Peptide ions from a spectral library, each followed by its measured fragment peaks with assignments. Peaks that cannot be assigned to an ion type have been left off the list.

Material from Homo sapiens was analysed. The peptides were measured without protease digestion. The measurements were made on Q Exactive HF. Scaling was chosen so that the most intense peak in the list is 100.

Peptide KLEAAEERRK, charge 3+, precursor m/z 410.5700
129.103, 12 y1-H2O; 147.113, 1 y1; 215.140, 1 internal LE-CO; 243.135, 1 internal LE;
459.317, 4 y3; 542.300, 2 b9 2+; 571.334, 2 y4-NH3; 588.359, 9 y4;
771.413, 1 y6-NH3; 788.438, 2 y6; 842.451, 5 y7-NH3; 859.477, 13 y7;
970.509, 5 y8-H2O; 988.519, 47 y8; 1084.579, 20 y9-NH3; 1101.604, 100 y9;
1229.698, 16 prec
Match confidence: high